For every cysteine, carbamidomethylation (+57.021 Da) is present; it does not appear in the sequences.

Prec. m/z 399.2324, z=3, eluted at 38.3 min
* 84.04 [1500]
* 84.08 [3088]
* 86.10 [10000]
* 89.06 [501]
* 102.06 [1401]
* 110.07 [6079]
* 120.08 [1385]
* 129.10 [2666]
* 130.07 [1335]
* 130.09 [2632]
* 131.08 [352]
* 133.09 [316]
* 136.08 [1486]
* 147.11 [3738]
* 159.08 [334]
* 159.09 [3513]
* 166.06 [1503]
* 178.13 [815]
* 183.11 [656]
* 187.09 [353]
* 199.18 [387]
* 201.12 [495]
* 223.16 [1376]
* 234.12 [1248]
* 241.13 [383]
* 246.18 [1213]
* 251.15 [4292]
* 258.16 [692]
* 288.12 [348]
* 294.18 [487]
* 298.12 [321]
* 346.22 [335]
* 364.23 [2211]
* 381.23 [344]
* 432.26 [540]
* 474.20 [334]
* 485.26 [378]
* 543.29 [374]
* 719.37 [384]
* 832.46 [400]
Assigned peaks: y1 (147.11); y2 (246.18); y3 (432.26); y6 (719.37); y7 (832.46); y8^2 (485.26); b3 (364.23); y1-18 (129.10); y1-17 (130.09); y4-18 (543.29); b3-18 (346.22); a2 (199.18); internal-SA-28 (131.08); internal-SA (159.08); internal-LS-18 (183.11); internal-LS (201.12); internal-LH-28 (223.16); internal-LH (251.15); internal-SAQ[Deamidated] (288.12); internal-SAQ[Deamidated]W (474.20); immonium K-17 (84.08); immonium L/I (86.10); immonium H (110.07); immonium W (159.09)
What it could be:
1. LLHLSAQ[Deamidated]WVK (prob. 0.95)
Modifications: deamidation on Q7; Formula: C57H90N14O14; Calculated monoisotopic mass: 1194.6761 Da; Matched intensity: 77%; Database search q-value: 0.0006; Order not fixed by the main ion series: S5-Q7

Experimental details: The proteins were cleaved with trypsin. Fragmentation by HCD.